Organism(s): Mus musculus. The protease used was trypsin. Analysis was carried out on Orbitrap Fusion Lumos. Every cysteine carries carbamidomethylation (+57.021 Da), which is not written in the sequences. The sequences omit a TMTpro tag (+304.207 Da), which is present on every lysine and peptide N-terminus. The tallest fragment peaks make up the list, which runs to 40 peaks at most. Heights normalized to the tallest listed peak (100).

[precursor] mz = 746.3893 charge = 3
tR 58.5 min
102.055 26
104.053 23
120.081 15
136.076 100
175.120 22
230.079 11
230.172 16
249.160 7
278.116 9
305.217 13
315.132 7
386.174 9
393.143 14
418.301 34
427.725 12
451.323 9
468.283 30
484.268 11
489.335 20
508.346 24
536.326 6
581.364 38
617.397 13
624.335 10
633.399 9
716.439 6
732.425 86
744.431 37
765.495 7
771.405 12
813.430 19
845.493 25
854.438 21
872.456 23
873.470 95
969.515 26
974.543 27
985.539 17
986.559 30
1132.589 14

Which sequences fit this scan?
IAQDLEMYGVNYFTIR
Confidence: 90%

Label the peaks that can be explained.
102.055,immonium E
104.053,immonium M
120.081,immonium F
136.076,immonium Y
175.120,y1
278.116,int NY
305.217,intact tag
315.132,int AQD
418.301,b1
489.335,b2
536.326,y4
617.397,b3
732.425,b4
813.430,y6
845.493,b5
969.515,y8
974.543,b6
1132.589,y9
Likely interfering peptide: GFDFTLMVAGESGLGK (3+, m/z 746.41): y1 451.323, y2 508.346, b3 624.335, b4 771.405, b5 872.456, b6 985.539